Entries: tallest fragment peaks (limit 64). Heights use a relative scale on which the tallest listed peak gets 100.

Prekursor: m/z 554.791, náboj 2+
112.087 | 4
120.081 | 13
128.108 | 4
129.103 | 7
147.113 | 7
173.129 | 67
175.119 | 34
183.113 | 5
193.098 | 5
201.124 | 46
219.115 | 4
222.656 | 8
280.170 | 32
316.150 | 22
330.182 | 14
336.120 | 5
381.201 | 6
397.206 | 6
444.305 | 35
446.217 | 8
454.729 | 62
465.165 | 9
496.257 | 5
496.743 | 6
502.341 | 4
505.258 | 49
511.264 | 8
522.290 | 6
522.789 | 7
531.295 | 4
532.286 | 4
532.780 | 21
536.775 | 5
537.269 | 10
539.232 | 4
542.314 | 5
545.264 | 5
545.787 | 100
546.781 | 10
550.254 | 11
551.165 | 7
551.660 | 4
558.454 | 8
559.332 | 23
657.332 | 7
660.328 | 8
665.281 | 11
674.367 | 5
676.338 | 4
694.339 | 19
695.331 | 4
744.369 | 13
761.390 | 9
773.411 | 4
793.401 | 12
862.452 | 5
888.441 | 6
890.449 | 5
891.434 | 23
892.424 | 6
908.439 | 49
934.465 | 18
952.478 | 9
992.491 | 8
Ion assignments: [(175.119, "y1"), (444.305, "y3"), (559.332, "y4"), (280.170, "y4(2+)"), (761.390, "y6"), (381.201, "y6(2+)"), (454.729, "y7(2+)"), (505.258, "y8(2+)"), (201.124, "b2"), (550.254, "b5"), (665.281, "b6"), (934.465, "b8"), (657.332, "y5-NH3"), (744.369, "y6-NH3"), (890.449, "y7-H2O"), (891.434, "y7-NH3"), (446.217, "y7-NH3(2+)"), (992.491, "y8-NH3"), (496.257, "y8-H2O(2+)"), (496.743, "y8-NH3(2+)"), (183.113, "b2-H2O"), (330.182, "b3-H2O"), (173.129, "a2"), (545.787, "precursor-H2O(2+)"), (465.165, "internal FSDD"), (112.087, "immonium R-NH3"), (120.081, "immonium F")]
First choice: VTFSDDIRR
Confidence in the match: confident
Chemical formula: C47H77N15O16
Calculated mass: 1107.5673 Da
Bond coverage: 6 of 8

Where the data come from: These are HCD spectra. Material: synthetic peptides.